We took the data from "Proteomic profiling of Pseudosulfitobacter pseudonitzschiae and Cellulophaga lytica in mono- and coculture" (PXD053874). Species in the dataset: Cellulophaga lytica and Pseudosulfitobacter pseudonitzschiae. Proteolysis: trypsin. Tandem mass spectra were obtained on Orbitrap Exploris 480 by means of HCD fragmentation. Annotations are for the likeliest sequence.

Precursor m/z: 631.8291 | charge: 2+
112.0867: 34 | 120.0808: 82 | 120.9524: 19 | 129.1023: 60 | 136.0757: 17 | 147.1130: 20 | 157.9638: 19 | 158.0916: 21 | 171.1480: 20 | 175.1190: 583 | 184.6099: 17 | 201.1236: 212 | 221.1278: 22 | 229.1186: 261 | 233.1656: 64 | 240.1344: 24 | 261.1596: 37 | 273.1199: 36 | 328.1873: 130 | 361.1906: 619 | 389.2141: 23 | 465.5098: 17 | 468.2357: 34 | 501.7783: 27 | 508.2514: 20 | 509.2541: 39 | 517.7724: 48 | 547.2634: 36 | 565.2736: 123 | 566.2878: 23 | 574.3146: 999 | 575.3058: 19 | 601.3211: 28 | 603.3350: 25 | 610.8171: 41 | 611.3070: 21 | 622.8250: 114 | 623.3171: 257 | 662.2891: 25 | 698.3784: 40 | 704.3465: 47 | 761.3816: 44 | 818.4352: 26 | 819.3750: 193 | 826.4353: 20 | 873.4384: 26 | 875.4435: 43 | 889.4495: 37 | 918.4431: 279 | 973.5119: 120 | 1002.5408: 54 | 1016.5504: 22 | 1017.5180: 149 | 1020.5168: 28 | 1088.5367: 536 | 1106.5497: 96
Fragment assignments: 175.1190 [y1 +R]; 508.2514 [y4 +AFD]; 565.2736 [y5 +G]; 361.1906 [y6++ +R]; 468.2357 [y8++ +VD]; 517.7724 [y9++ +V]; 574.3146 [y10++ +L]; 229.1186 [b2 +DL]; 328.1873 [b3 +V]; 698.3784 [b6 +VDR]; 826.4353 [b8 +GA]; 973.5119 [b9 +F]; 1088.5367 [b10 +D]; 158.0916 [y1-NH3]; 273.1199 [y2-NH3]; 547.2634 [y5-H2O]; 704.3465 [y6-NH3]; 819.3750 [y7-NH3]; 918.4431 [y8-NH3]; 1017.5180 [y9-NH3]; 509.2541 [y9-NH3++]; 201.1236 [a2]; 622.8250 [prec-H2O++]; 623.3171 [prec-NH3++]; 112.0867 [imm. R-NH3]; 120.0808 [imm. F]
ID: DLVVDRGAFDR
Confidence: 99%
Chemical formula: C54H87N17O18 | Calculated mass: 1261.6415 Da | Cleavages seen: 9 of 10